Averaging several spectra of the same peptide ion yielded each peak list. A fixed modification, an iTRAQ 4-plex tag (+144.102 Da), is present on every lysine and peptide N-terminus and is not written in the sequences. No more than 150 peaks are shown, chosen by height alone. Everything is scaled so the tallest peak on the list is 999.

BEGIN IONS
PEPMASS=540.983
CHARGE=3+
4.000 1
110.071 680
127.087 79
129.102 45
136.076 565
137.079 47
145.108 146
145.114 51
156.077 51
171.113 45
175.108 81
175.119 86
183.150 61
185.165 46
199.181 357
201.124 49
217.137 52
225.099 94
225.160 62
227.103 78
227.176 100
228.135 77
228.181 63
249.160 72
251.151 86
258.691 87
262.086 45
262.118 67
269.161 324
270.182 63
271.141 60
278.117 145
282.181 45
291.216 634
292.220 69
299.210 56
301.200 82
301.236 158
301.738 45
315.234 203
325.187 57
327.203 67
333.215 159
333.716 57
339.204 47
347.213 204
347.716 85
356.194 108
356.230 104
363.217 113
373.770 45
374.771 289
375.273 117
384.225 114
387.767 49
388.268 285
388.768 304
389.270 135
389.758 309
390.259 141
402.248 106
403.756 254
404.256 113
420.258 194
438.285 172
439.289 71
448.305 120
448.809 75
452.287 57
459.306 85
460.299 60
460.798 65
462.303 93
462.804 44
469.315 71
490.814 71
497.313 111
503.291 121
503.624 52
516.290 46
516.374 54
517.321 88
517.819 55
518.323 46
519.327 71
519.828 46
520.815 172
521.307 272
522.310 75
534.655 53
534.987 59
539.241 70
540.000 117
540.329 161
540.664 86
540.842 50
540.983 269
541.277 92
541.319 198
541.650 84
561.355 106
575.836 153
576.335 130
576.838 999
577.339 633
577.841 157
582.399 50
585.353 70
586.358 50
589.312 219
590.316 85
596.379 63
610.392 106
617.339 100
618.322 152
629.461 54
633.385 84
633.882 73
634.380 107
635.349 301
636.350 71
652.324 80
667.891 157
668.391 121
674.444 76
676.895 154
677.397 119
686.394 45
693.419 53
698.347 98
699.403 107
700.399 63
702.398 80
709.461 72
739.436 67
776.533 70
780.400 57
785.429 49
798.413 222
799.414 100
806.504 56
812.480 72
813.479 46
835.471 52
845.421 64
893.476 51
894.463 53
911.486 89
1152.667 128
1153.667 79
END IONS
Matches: {"VKLFFGGDISHL": "99%"}
Modified residues: only the fixed ones
Elemental formula: C72[13C]6H121N17[15N]2O18
Calculated monoisotopic mass: 1619.9279 Da
Cleavages seen: 9 of 11
Annotation: 110.071 is imm. H | 145.108 is intact tag | 251.151 is y2-H2O+ | 258.691 is b2++ | 262.118 is int(FGG) | 269.161 is y2+ | 315.234 is b3++ | 356.194 is y3+ | 388.768 is b4++ | 389.270 is b4++ isotope | 462.303 is b5++ | 462.804 is b5++ isotope | 490.814 is b6++ | 516.374 is b2+ | 519.327 is b7++ | 519.828 is b7++ isotope | 534.987 is precursor-H2O+++ | 540.983 is precursor+++ | 541.319 is precursor+++ isotope | 541.650 is precursor+++ 2nd isotope | 576.838 is b8++ | 577.339 is b8++ isotope | 577.841 is b8++ 2nd isotope | 629.461 is b3+ | 633.385 is b9++ | 633.882 is b9++ isotope | 634.380 is b9++ 2nd isotope | 667.891 is b10-H2O++ | 668.391 is b10-H2O++ isotope | 676.895 is b10++ | 677.397 is b10++ isotope | 698.347 is y7+ | 776.533 is b4+ | 845.421 is y8+ | 1152.667 is b8+ | 1153.667 is b8+ isotope

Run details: The sample was prepared from Plasmodium falciparum. Precursor fragmentation: HCD.